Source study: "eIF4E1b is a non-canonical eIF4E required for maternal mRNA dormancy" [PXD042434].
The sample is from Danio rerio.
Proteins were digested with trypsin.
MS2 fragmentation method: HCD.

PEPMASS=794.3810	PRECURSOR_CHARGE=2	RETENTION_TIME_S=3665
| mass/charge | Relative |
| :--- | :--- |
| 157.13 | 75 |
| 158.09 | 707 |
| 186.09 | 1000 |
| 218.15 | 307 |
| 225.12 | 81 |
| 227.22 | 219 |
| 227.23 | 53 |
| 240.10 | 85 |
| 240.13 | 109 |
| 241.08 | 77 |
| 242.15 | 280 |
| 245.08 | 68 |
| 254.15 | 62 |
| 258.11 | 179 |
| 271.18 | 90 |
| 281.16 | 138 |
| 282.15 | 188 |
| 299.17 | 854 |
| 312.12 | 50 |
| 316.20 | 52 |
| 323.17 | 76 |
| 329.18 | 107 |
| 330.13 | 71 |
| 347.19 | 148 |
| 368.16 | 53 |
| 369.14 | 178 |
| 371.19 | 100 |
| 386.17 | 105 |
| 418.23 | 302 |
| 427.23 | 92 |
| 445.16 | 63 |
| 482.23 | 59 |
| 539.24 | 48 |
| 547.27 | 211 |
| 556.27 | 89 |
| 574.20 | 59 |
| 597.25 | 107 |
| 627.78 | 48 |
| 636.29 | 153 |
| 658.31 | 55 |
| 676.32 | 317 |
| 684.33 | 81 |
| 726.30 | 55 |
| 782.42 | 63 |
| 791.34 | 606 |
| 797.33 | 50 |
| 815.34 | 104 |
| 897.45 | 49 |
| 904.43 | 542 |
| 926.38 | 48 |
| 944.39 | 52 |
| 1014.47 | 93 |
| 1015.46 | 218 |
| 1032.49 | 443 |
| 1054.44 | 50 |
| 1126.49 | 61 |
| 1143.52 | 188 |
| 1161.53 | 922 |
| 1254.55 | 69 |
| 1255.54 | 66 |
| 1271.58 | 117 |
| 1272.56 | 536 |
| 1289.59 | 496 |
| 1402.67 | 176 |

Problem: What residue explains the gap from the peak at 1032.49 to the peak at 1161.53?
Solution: Difference 129.04, in line with glutamate (E) (residue mass 129.04).

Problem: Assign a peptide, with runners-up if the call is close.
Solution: NALQEQLDEEAEAK (0.99)

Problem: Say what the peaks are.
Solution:
* 218.15 = y2
* 347.19 = y3
* 418.23 = y4
* 547.27 = y5
* 676.32 = y6
* 791.34 = y7
* 904.43 = y8
* 1032.49 = y9
* 1161.53 = y10
* 1289.59 = y11
* 1402.67 = y12
* 186.09 = b2
* 299.17 = b3
* 427.23 = b4
* 556.27 = b5
* 684.33 = b6
* 329.18 = y3-H2O
* 658.31 = y6-H2O
* 1014.47 = y9-H2O
* 1015.46 = y9-NH3
* 1143.52 = y10-H2O
* 1271.58 = y11-H2O
* 1272.56 = y11-NH3
* 636.29 = y11-H2O++
* 281.16 = b3-H2O
* 282.15 = b3-NH3
* 539.24 = b5-NH3
* 158.09 = a2
* 271.18 = a3
* 240.10 = int(QE-H2O)
* 242.15 = int(LQ)
* 245.08 = int(DE)
* 258.11 = int(QE)
* 312.12 = int(EEA-H2O)
* 330.13 = int(EEA)
* 368.16 = int(QEQ-H2O)
* 371.19 = int(LQE)
* 386.17 = int(QEQ)
* 445.16 = int(DEEA)

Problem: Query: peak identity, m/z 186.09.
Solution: m/z 186.09 represents b2, namely the first 2 residues (NA), charge 1+.

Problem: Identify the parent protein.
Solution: Myosin-11a isoform X1 (myh11a, A0A8M9QFE6), residues 1353 to 1366.

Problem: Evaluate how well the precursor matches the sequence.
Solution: theoretical_mz=794.3785; error=+3.2 ppm.